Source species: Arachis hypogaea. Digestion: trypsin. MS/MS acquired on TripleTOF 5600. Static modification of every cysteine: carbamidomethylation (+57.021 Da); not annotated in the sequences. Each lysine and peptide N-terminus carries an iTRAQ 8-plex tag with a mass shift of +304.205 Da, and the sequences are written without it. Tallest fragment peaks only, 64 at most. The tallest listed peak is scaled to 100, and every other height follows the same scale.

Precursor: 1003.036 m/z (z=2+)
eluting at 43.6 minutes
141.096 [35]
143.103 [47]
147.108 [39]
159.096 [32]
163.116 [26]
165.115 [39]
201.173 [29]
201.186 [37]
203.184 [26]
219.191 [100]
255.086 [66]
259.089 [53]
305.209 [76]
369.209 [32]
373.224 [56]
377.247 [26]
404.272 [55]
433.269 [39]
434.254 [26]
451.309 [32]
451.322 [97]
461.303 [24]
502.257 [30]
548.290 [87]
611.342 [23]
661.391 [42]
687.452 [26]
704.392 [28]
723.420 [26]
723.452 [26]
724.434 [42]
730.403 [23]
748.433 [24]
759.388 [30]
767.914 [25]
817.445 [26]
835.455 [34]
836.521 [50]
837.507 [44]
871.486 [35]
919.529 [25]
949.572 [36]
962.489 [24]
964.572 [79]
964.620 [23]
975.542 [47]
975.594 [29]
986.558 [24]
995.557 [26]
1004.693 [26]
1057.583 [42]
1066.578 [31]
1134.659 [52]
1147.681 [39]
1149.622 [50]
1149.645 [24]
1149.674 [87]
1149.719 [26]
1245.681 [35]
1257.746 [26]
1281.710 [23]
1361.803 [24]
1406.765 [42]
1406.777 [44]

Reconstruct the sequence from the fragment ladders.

Neutral mass 2004.057 Da (precursor m/z 1003.036, 2+).

y ions in order from the C-terminus, measured from water plus a proton (19.018):
y1 451.322: +432.304 = K(+304.21)
y2 611.342: +160.020 = C(+57.02)
y3 724.434: +113.092 = L/I
y4 871.486: +147.052 = F
y5 1057.583: +186.097 = W
The gap from the last y ion to the whole peptide (MH+) is 947.48, which corresponds to an unread stretch

b series (read from the N-terminus; start 1.007, a proton):
b1 433.269: +432.262 = Q with the terminal +304.21
b2 548.290: +115.021 = D
b3 661.391: +113.101 = L/I
b5 835.455: +174.064 = perhaps S + S

From b 835.455, y 1057.583 and the neutral mass: 113.03 = L/I

From these steps alone: QDL{174.064}LWFLCK. Read L as L or I.

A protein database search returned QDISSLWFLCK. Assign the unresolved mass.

- SS: calculated 174.064, observed 174.064
Peptide mass: 2004.096 Da (calculated).

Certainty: 99%
Peak identities:
  451.322 y1 +K
  611.342 y2 +C
  724.434 y3 +L
  871.486 y4 +F
  1057.583 y5 +W
  433.269 b1 +Q
  548.290 b2 +D
  661.391 b3 +I
  835.455 b5 +SS
  730.403 b4-H2O
  817.445 b5-H2O